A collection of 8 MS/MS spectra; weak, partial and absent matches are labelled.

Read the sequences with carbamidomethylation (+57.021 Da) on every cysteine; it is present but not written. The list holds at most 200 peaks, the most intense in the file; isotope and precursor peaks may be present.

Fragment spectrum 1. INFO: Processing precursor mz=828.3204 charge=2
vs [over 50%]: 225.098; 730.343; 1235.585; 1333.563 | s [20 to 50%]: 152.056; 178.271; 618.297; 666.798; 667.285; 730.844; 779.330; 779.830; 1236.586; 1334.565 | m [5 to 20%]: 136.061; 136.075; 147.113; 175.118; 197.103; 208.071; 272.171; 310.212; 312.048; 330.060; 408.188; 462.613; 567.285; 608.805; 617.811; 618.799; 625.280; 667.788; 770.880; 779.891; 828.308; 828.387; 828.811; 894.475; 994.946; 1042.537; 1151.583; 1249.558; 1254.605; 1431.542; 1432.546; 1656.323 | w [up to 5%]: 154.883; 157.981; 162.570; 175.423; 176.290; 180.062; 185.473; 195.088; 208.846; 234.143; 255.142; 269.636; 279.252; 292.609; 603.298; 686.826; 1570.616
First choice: not identified
Observed mass: 1654.626 Da

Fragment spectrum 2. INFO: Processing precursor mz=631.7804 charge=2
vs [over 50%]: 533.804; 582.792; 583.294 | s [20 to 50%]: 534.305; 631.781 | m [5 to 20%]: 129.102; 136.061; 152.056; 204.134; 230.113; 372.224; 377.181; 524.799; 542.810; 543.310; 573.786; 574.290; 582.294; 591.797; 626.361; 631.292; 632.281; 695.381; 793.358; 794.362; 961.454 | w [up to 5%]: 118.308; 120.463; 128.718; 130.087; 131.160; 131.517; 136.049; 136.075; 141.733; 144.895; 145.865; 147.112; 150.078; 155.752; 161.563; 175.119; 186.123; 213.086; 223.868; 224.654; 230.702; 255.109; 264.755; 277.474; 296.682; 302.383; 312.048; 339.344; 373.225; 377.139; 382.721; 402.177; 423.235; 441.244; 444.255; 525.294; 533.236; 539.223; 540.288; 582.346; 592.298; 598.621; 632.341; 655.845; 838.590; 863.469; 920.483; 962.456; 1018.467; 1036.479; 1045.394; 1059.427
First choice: SSIRS(+79.97)IS(+79.97)PAGK
Probability correct: 80%
Other possibilities: S(+79.97)SIRSIS(+79.97)PAGK (15%); SS(+79.97)IRSIS(+79.97)PAGK (5%)
Observed mass: 1261.546 Da
Peak identities for the first candidate:
- 129.102: y1-H2O
- 130.087: y1-NH3
- 147.112: y1
- 186.123: y2-H2O
- 204.134: y2
- 372.224: y4
- 373.225: y4 13C
- 441.244: y5-H3PO4
- 444.255: b4
- 539.223: y5
- 582.792: precursor-H3PO4^2
- 583.294: precursor-H3PO4^2 13C
- 626.361: b6-H3PO4
- 631.781: precursor^2
- 632.281: precursor^2 13C
- 793.358: b7-H3PO4
- 794.362: b7-H3PO4 13C
- 961.454: b9-H3PO4
- 962.456: b9-H3PO4 13C
- 1018.467: b10-H3PO4
- 1059.427: b9

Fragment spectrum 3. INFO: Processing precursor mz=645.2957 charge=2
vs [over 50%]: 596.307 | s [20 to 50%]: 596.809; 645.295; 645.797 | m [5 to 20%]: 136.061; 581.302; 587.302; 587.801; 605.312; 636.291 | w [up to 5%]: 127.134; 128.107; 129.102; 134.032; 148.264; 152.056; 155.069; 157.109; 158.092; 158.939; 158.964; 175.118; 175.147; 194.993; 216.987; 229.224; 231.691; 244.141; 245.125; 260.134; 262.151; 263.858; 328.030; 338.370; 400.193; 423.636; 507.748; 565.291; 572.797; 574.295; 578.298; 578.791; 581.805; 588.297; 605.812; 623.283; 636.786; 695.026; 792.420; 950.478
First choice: unknown
Observed mass: 1288.577 Da

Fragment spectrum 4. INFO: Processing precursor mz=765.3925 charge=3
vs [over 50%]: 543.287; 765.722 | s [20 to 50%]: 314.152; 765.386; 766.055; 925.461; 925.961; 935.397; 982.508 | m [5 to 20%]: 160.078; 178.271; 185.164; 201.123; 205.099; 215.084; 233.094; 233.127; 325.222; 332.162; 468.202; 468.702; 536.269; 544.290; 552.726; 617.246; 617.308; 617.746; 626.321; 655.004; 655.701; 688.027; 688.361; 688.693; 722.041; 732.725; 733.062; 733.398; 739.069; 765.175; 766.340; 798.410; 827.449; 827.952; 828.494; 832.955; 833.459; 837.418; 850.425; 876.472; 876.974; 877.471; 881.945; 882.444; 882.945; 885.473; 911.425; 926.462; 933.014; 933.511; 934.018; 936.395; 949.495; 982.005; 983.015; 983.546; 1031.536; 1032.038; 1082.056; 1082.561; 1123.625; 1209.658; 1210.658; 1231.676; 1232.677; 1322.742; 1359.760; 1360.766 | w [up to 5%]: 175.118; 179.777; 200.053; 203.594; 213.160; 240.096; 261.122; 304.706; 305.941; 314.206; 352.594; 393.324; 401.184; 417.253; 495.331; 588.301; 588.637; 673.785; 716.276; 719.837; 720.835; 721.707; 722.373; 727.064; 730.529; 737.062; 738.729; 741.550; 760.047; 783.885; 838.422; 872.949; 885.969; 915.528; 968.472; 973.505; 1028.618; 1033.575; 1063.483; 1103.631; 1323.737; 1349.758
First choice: MTVISPVKFVEKPNT(+79.97)PPSSR
Probability correct: 99%
Other possibilities: none
Theoretical neutral mass: 2293.1542 Da
Bonds covered: 11 of 19
Observed mass: 2293.156 Da
Residues the ladder does not order: P6-V7, F9-E11, P13-T15, P16-S19
Peak identities:
- 175.118: y1
- 185.164: int. VI-CO
- 201.123: int. TV
- 205.099: a2
- 213.160: int. VI
- 215.084: b2-H2O
- 233.094: b2
- 314.152: b3-H2O
- 314.206: int. TVI
- 325.222: int. PVK
- 332.162: b3
- 468.202: y8^2
- 468.702: y8^2 13C
- 543.287: y5
- 544.290: y5 13C
- 626.321: y6-H3PO4
- 655.004: y17^3
- 688.027: y18^3
- 688.361: y18^3 13C
- 688.693: y18^3 13C2
- 719.837: y12^2
- 721.707: y19^3
- 722.041: y19^3 13C
- 722.373: y19^3 13C2
- 732.725: precursor-H3PO4^3
- 733.062: precursor-H3PO4^3 13C
- 733.398: precursor-H3PO4^3 13C2
- 765.386: precursor^3
- 765.722: precursor^3 13C
- 766.055: precursor^3 13C2
- 783.885: y13^2
- 827.449: b15-H3PO4^2
- 827.952: b15-H3PO4^2 13C
- 832.955: y15-H3PO4^2
- 833.459: y15-H3PO4^2 13C
- 837.418: y8-H3PO4
- 838.422: y8-H3PO4 13C
- 872.949: y15-H2O^2
- 881.945: y15^2
- 882.444: y15^2 13C
- 882.945: y15^2 13C2
- 925.461: y16^2
- 925.961: y16^2 13C
- 926.462: y16^2 13C2
- 933.014: y17-H3PO4^2
- 933.511: y17-H3PO4^2 13C
- 934.018: y17-H3PO4^2 13C2
- 935.397: y8
- 936.395: y8 13C
- 982.005: y17^2
- 982.508: y17^2 13C
- 983.015: y17^2 13C2
- 1031.536: y18^2
- 1032.038: y18^2 13C
- 1063.483: y9
- 1082.056: y19^2
- 1082.561: y19^2 13C
- 1231.676: b11
- 1232.677: b11 13C
- 1359.760: b12
- 1360.766: b12 13C

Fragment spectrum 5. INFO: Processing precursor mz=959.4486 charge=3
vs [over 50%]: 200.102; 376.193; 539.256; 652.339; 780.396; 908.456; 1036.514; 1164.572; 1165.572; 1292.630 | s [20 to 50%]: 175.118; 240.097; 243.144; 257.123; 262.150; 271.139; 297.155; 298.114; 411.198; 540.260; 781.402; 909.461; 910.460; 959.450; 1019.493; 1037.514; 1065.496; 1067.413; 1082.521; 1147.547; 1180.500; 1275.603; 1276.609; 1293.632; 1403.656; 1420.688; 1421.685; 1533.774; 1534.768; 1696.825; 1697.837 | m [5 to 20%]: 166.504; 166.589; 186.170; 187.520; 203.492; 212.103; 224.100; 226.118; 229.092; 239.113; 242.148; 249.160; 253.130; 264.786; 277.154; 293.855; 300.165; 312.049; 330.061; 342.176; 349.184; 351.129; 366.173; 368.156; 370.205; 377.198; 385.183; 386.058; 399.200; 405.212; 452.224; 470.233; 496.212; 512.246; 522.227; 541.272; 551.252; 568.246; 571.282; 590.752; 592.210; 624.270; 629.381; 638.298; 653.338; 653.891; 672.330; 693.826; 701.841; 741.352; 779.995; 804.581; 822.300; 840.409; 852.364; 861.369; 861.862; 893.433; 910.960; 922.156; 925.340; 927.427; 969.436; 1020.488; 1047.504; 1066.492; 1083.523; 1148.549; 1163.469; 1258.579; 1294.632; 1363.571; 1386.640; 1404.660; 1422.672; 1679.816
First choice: NNS(+79.97)LTTQNNIYLQQQQQQLYNSR
Probability correct: 90%
Other possibilities: NNSLT(+79.97)TQNNIYLQQQQQQLYNSR (5%)
Theoretical neutral mass: 2875.3250 Da
Bonds covered: 15 of 22
Observed mass: 2875.324 Da
Residues the ladder does not order: S3-N9
Peak identities for the first candidate:
- 175.118: y1
- 229.092: b2
- 242.148: int. LQ
- 249.160: int. IY-CO
- 257.123: int. QQ
- 262.150: y2
- 277.154: int. IY
- 298.114: b3-H3PO4
- 342.176: int. NNI
- 370.205: int. LQQ
- 376.193: y3
- 377.198: y3 13C
- 385.183: int. QQQ
- 405.212: int. YLQ
- 411.198: b4-H3PO4
- 470.233: int. QNNI
- 512.246: b5-H3PO4
- 522.227: y4-NH3
- 539.256: y4
- 540.260: y4 13C
- 541.272: y4 13C2
- 592.210: b5-H2O
- 652.339: y5
- 653.338: y5 13C
- 701.841: y11-H2O^2
- 741.352: b7-H3PO4
- 780.396: y6
- 781.402: y6 13C
- 822.300: b7-NH3
- 840.409: y13-NH3^2
- 908.456: y7
- 909.461: y7 13C
- 910.460: y7 13C2
- 959.450: precursor^3
- 969.436: b9-H3PO4
- 1036.514: y8
- 1037.514: y8 13C
- 1067.413: b9
- 1082.521: b10-H3PO4
- 1083.523: b10-H3PO4 13C
- 1147.547: y9-NH3
- 1148.549: y9-NH3 13C
- 1163.469: b10-NH3
- 1164.572: y9
- 1165.572: y9 13C
- 1180.500: b10
- 1275.603: y10-NH3
- 1276.609: y10-NH3 13C
- 1292.630: y10
- 1293.632: y10 13C
- 1294.632: y10 13C2
- 1403.656: y11-NH3
- 1404.660: y11-NH3 13C
- 1420.688: y11
- 1421.685: y11 13C
- 1422.672: y11 13C2
- 1533.774: y12
- 1534.768: y12 13C
- 1679.816: y13-NH3
- 1696.825: y13
- 1697.837: y13 13C

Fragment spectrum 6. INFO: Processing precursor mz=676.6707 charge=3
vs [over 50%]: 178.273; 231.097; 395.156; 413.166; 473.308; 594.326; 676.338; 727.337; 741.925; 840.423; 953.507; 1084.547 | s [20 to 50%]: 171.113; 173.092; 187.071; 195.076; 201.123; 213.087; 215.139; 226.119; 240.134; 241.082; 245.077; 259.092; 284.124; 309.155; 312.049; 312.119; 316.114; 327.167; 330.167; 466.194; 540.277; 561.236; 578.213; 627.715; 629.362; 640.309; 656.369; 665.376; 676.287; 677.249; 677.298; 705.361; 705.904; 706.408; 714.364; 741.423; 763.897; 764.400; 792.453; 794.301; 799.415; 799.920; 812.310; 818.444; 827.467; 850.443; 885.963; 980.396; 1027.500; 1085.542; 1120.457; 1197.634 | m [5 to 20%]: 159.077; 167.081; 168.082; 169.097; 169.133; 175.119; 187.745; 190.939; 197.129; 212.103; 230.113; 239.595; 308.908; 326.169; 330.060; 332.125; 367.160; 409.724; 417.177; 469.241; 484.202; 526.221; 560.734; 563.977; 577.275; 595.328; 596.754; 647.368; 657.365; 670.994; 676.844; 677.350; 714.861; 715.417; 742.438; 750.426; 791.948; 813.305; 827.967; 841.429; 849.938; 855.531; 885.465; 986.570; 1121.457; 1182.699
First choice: EEATAVETLMLLSS(+79.97)PTKK
Probability correct: 95%
Other possibilities: none
Theoretical neutral mass: 2026.9898 Da
Bonds covered: 12 of 17
Observed mass: 2026.990 Da
Residues the ladder does not order: E7-T8, P15-K18
Peak identities:
- 231.097: a2
- 241.082: b2-H2O
- 259.092: b2
- 312.119: b3-H2O
- 330.167: int. VET
- 413.166: b4-H2O
- 473.308: y4
- 484.202: b5-H2O
- 629.362: y6-H3PO4
- 640.309: y5
- 665.376: y12-H3PO4^2
- 670.994: precursor-NH3^3
- 705.361: y12-H2O^2
- 714.364: y12^2
- 714.861: y12^2 13C
- 727.337: y6
- 742.438: y7-H3PO4
- 750.426: y14-H3PO4^2
- 763.897: y13^2
- 764.400: y13^2 13C
- 799.415: y14^2
- 799.920: y14^2 13C
- 840.423: y7
- 841.429: y7 13C
- 849.938: y15^2
- 850.443: y15^2 13C
- 855.531: y8-H3PO4
- 885.465: y16^2
- 885.963: y16^2 13C
- 953.507: y8
- 986.570: y9-H3PO4
- 1084.547: y9
- 1085.542: y9 13C
- 1197.634: y10

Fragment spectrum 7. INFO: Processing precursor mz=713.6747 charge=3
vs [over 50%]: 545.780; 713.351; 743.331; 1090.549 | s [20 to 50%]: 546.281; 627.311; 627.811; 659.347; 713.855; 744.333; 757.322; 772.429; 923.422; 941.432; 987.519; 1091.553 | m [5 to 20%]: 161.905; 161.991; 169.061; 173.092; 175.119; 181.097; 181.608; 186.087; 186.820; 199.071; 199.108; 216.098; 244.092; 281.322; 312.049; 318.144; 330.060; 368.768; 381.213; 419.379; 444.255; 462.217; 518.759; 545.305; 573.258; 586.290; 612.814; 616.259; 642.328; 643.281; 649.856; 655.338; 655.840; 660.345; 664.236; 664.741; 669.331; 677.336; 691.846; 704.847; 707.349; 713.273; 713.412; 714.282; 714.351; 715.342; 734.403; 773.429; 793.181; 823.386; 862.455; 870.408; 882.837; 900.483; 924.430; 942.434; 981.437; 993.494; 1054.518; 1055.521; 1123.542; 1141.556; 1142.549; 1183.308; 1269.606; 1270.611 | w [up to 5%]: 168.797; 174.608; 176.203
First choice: (+42.01)-SNDREVPTLSQLNTTVS(+79.97)R
Probability correct: 70%
Other possibilities: (+42.01)-SNDREVPTLSQLNTT(+79.97)VSR (25%)
Observed mass: 2138.002 Da
Peak identities for the first candidate:
- 175.119: y1
- 181.097: int. PT-H2O
- 199.108: int. PT
- 216.098: a2
- 244.092: b2
- 444.255: y4-H3PO4
- 462.217: b8-H2O^2
- 518.759: b9-H2O^2
- 545.305: y5-H3PO4
- 643.281: y5
- 649.856: y12-H3PO4^2
- 659.347: y6-H3PO4
- 660.345: y6-H3PO4 13C
- 691.846: b12^2
- 715.342: a6
- 743.331: b6
- 744.333: b6 13C
- 757.322: y6
- 772.429: y7-H3PO4
- 773.429: y7-H3PO4 13C
- 870.408: y7
- 900.483: y8-H3PO4
- 923.422: b8-H2O
- 924.430: b8-H2O 13C
- 941.432: b8
- 942.434: b8 13C
- 981.437: y8-NH3
- 987.519: y9-H3PO4
- 1054.518: b9
- 1055.521: b9 13C
- 1123.542: b10-H2O
- 1141.556: b10
- 1142.549: b10 13C
- 1269.606: b11
- 1270.611: b11 13C

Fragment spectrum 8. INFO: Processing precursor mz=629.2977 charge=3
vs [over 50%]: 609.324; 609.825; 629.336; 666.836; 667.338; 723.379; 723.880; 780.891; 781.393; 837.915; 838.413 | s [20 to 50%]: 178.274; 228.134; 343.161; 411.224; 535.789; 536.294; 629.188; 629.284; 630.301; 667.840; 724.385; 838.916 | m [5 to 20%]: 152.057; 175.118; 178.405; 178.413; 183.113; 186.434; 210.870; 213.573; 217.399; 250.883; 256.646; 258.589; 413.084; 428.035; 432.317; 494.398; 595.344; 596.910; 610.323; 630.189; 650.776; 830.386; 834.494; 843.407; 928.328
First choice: no reliable match
Observed mass: 1884.871 Da

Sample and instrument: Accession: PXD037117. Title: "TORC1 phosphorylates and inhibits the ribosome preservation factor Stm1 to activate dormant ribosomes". Species listed for the study: Saccharomyces cerevisiae and Homo sapiens. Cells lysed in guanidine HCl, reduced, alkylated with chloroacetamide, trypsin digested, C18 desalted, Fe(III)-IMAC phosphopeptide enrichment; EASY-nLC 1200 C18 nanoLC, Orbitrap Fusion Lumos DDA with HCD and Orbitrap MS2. Spectra from Orbitrap Fusion Lumos.